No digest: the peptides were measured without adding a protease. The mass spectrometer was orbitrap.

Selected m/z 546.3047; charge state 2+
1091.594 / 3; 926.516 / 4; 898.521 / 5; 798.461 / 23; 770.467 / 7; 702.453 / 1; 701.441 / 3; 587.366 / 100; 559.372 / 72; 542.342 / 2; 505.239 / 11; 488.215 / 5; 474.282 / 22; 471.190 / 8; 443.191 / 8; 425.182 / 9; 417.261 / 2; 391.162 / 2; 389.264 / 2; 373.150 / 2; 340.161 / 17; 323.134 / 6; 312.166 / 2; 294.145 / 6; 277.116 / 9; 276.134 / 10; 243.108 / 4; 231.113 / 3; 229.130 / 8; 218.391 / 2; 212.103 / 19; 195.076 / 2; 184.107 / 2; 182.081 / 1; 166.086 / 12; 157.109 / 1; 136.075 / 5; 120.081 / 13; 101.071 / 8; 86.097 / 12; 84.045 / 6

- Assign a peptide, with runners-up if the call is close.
  1. RFIGIPNQF | 99%

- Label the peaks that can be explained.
  166.086 = y1 +F, 294.145 = y2 +Q, 505.239 = y4 +PN, 417.261 = b3 +RFI, 474.282 = b4 +G, 587.366 = b5 +I, 798.461 = b7 +PN, 926.516 = b8 +Q, 276.134 = y2-H2O, 277.116 = y2-NH3, 391.162 = y3-NH3, 488.215 = y4-NH3, 229.130 = b4-NH3^2, 389.264 = a3, 559.372 = a5, 770.467 = a7, 898.521 = a8, 1091.594 = p, 184.107 = internal-PN-CO, 212.103 = internal-PN, 243.108 = internal-NQ, 340.161 = internal-PNQ, 84.045 = immonium Q-NH3, 86.097 = immonium L/I, 101.071 = immonium Q, 120.081 = immonium F